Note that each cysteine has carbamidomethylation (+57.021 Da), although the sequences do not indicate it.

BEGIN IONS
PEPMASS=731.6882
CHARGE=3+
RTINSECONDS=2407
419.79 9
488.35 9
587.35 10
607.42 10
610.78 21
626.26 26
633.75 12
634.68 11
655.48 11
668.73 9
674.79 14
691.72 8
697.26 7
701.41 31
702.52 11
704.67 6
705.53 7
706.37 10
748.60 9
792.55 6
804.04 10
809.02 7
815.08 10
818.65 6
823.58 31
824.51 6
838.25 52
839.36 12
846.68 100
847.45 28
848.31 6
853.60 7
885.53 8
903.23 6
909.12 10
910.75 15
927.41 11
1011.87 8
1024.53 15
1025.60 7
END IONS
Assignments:
m/z 488.35: y4
m/z 587.35: y5
m/z 701.41: y6
m/z 419.79: y7^2
m/z 1024.53: y8
m/z 633.75: y10^2
m/z 691.72: y11^2
m/z 748.60: y12^2
m/z 846.68: y14^2
m/z 910.75: y15^2
m/z 607.42: y15^3
m/z 674.79: y17^3
m/z 927.41: b9
m/z 804.04: b14^2
m/z 853.60: b15^2
m/z 702.52: y6 13C
m/z 1025.60: y8 13C
Potential peptides:
1) GNSDKPVNDNQWHNVVVS[Formyl]R [0.85]
2) none of these [0.15]
Monoisotopic mass: 2192.0359 Da; Intensity explained: 49%; Backbone bonds with an ion: 11 of 18; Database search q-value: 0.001; Measured neutral mass: 2192.043 Da; Residues the ladder does not order: G1-N2, S3-D4, P6-V7, N10-Q11, V16-R19

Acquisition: Species in the dataset: Mus musculus and Rattus norvegicus. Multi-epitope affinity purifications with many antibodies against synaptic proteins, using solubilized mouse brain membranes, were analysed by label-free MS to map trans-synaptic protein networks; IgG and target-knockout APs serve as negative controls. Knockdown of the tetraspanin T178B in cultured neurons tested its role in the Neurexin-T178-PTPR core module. Digested with trypsin. The peptide ions were fragmented by CID. Fragment tolerance: 0.5 m/z.